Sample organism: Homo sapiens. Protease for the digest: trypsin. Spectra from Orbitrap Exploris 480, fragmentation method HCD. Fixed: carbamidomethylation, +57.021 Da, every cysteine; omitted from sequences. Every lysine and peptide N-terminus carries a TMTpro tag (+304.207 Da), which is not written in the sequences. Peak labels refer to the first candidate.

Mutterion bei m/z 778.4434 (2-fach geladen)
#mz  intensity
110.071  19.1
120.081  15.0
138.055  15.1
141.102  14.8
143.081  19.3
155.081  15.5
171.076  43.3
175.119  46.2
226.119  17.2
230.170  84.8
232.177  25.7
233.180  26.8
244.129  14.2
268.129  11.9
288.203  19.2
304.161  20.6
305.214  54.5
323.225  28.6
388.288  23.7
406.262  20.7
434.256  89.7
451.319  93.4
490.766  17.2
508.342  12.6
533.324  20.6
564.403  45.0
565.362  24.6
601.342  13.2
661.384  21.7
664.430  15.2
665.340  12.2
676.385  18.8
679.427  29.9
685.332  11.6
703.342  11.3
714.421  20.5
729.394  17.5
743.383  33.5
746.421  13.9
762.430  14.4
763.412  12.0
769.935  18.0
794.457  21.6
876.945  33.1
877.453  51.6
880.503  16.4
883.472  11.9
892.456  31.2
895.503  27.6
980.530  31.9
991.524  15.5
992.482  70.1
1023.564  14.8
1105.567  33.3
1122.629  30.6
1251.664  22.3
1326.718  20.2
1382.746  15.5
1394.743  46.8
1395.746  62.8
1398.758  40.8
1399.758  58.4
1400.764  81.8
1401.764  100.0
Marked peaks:
mz,ion
451.319,y1
565.362,y2
664.430,y3
880.503,y5
1122.629,y7
434.256,b1
676.385,b3
763.412,b4
892.456,b5
991.524,b6
1105.567,b7
406.262,a1
769.935,parent-NH3 2+
305.214,tag ion
Proposed peptides:
1. ELESEVNK: confident, 99%
Formula: C55[13C]14H116N12[15N]4O23
Calculated mass: 1554.8750 Da
Precursor error: -1.8 ppm
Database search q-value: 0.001
Order not fixed by the main ion series: L2-E3